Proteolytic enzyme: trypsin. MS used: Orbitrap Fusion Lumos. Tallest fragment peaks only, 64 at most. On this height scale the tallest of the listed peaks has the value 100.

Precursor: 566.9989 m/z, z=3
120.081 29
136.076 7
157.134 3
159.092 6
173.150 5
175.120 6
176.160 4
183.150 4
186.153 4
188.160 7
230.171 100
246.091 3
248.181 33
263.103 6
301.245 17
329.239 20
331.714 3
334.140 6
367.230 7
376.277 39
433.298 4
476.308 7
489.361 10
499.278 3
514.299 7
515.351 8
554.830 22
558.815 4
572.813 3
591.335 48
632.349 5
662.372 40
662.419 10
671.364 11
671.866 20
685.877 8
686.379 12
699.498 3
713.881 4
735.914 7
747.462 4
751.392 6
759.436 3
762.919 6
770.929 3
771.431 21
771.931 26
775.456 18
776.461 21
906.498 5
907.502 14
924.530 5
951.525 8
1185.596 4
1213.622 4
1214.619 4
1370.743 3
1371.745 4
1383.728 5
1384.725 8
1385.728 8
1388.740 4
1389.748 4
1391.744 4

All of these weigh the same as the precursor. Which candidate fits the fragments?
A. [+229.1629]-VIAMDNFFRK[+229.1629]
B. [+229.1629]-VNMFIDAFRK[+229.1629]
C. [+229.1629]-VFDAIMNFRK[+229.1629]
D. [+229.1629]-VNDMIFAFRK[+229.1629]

It's C: [+229.1629]-VFDAIMNFRK[+229.1629]. A count of matched b and y ions gives 5 for A, 4 for B, 11 for C and 4 for D.

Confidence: high, 99%
Marked peaks:
imm(F)	120.08
tag ion	230.17
int(MN)	246.09
int(FD)	263.10
a1	301.25
b1	329.24
y3-NH3++	331.71
int(FDA)	334.14
y1	376.28
b2	476.31
y2-NH3	515.35
y7++	554.83
b3	591.34
b4	662.37
y3-NH3	662.42
y9++	685.88
y9++ isotope	686.38
a5	747.46
b5	775.46
y4-NH3	776.46
b6	906.50
y5-NH3	907.50
y5	924.53
y9	1370.74
y9 isotope	1371.75